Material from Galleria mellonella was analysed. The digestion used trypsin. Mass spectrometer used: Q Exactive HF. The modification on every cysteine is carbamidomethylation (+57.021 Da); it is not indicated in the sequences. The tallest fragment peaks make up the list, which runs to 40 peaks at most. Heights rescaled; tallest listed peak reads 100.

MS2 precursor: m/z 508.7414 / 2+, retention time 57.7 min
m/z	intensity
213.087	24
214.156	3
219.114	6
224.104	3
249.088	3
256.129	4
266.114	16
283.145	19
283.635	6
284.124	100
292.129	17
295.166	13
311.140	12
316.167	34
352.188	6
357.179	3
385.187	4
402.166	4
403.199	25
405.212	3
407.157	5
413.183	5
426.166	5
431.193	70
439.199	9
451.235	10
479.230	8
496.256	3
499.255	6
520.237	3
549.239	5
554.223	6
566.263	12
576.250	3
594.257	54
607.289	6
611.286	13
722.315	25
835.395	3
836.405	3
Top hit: DPAFYQLY, probability 99%
Mods: none; Formula: C50H65N9O14; Calculated monoisotopic mass: 1015.4651 Da; Precursor error: +3.1 ppm; Matched intensity: 85%; Bond coverage: 6 of 7; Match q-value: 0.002; Precursor neutral mass: 1015.468 Da; Peptide ends: one end was not made by the enzyme
Ion assignments:
213.087 b_2
219.114 int AF
256.129 a_3
266.114 b_3-H2O
283.145 int FY-CO
284.124 b_3
292.129 int YQ
295.166 y_2
311.140 int FY
316.167 int PAF
403.199 a_4
405.212 y_3-H2O
413.183 b_4-H2O
431.193 b_4
439.199 int FYQ
479.230 int PAFY
566.263 a_5
576.250 b_5-H2O
594.257 b_5
607.289 int PAFYQ
722.315 b_6
835.395 b_7
836.405 b_7 isotope